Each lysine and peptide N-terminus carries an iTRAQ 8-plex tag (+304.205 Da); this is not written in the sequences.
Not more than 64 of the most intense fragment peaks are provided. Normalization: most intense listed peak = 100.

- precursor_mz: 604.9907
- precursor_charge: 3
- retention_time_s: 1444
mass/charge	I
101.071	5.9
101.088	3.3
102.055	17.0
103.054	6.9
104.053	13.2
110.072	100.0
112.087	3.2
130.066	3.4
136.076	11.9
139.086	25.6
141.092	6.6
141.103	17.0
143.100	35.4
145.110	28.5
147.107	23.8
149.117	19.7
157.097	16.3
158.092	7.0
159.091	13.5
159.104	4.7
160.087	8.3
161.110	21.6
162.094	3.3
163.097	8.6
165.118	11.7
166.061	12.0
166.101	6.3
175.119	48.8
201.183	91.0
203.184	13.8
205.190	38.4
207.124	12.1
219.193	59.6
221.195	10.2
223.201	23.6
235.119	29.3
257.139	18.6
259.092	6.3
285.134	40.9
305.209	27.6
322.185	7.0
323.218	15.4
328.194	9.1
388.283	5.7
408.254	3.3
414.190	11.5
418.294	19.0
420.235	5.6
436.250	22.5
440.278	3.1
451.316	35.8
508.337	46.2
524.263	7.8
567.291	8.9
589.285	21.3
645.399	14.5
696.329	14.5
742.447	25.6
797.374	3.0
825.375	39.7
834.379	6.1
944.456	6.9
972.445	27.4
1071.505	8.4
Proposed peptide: MMEEFVPHGK [very strong, 99%]
Modifications: only the fixed ones
Calculated mass: 1811.9524 Da
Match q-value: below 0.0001
Fragment ions: imm E (102.055) | imm M (104.053) | imm H (110.072) | whole tag (305.209) | a1 (408.254) | b1 (436.250) | y1 (451.316) | y2 (508.337) | b2 (567.291) | y3 (645.399) | b3 (696.329) | y4 (742.447) | a4 (797.374) | b4 (825.375) | b5 (972.445) | b6 (1071.505)

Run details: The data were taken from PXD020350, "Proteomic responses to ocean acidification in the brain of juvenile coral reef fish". The sample is from Acanthochromis polyacanthus. Recorded for this sample: material: whole brain; time: juvenile, 5 weeks old; extract: protein, tryptic peptides, SCX fractionated; mixed channels: control and elevated CO2 (short-term, long-term, inter-generational) for sensitive and tolerant parental phenotypes. Proteolysis: trypsin. Measurements were performed with Q Exactive HF as the instrument.